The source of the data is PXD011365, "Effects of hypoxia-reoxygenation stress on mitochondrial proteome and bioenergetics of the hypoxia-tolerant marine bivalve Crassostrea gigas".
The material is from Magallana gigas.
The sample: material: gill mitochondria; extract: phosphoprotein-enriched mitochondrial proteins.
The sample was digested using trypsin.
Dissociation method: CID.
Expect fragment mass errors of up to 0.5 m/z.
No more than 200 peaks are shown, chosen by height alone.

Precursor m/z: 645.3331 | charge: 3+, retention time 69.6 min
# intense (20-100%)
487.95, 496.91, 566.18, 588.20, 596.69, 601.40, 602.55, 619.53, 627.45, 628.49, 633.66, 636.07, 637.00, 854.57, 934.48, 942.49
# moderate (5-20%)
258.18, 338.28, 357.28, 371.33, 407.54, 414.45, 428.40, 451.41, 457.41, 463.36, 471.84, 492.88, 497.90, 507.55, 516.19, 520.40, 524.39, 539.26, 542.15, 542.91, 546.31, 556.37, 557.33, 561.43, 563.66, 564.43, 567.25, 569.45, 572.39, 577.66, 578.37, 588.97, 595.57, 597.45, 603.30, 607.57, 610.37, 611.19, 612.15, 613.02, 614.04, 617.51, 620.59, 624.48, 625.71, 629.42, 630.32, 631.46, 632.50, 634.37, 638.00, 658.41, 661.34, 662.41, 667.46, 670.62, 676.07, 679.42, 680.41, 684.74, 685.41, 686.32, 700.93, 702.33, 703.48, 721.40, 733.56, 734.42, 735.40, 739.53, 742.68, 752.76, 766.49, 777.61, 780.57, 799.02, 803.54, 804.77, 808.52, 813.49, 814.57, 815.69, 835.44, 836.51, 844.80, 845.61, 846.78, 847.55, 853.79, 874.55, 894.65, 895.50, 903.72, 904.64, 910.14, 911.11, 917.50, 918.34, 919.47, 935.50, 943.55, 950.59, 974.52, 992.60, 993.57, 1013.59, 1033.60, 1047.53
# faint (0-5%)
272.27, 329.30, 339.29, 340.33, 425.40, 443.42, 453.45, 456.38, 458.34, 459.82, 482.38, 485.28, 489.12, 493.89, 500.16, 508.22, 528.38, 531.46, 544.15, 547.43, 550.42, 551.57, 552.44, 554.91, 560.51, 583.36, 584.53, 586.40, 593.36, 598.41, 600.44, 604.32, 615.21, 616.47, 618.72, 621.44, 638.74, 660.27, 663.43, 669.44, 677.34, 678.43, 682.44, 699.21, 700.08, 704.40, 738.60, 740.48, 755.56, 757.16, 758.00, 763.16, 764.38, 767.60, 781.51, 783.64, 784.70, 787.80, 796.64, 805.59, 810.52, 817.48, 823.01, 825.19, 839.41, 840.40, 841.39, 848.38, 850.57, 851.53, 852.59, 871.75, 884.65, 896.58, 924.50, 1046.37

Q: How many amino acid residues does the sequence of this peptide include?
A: Its length is 17 residues.

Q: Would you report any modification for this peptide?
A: Modifications to report: none.

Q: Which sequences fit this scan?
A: GAVTKVEQEPSEIDLYR
ID confidence: almost certain

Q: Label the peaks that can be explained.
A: 471.84 b9++, 496.91 y8++, 520.40 b10++, 556.37 b6, 561.43 y9++, 566.18 y4, 567.25 y4 13C, 628.49 b12++, 661.34 y5-H2O, 662.41 y5-NH3, 663.43 y5-NH3 13C, 667.46 b7-H2O, 679.42 y5, 680.41 y5 13C, 685.41 b7, 686.32 b7 13C, 799.02 b15++, 803.54 y13++, 808.52 y6, 813.49 b8, 814.57 b8 13C, 895.50 y7, 896.58 y7 13C, 903.72 y15++, 942.49 b9, 943.55 b9 13C, 992.60 y8, 993.57 y8 13C

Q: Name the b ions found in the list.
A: b6, b7, b8, b9, b10, b12 and b15.

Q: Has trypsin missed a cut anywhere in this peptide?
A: After K5; 1 in total.

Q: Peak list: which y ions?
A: y4, y5, y6, y7, y8, y9, y13 and y15.